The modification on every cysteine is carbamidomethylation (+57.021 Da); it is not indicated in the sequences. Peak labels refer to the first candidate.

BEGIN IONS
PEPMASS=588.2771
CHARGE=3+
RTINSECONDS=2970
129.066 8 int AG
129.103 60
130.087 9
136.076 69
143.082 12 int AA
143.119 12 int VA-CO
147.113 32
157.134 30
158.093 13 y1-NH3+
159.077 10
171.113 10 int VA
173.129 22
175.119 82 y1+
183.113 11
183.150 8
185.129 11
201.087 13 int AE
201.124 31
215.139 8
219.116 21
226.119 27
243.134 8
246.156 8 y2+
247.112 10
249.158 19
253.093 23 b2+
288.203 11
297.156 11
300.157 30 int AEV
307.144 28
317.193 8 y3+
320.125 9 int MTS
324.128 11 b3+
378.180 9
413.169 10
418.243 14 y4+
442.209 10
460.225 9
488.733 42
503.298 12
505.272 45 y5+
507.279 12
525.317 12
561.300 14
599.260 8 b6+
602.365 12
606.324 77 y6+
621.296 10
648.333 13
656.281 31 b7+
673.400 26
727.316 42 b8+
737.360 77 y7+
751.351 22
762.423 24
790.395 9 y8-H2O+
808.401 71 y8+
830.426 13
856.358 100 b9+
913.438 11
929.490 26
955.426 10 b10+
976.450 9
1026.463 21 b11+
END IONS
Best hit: DHAAGFGAEVAMTSTAAR
Est. probability: 99%
Elemental formula: C73H115N23O26S | Mass error: -0.5 ppm | Cleavages seen: 14 of 17 | Protein's organism: Paracoccus denitrificans | Neutral mass: 1761.809 Da

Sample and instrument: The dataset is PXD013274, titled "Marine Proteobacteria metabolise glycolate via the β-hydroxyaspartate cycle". Source organism: Paracoccus denitrificans PD1222. Recorded for this sample: strain: PD1222; material: cells; time: mid-exponential phase; extract: SDS lysate, tryptic peptides (SP3). Enzyme: trypsin. Analysis was carried out on Q Exactive.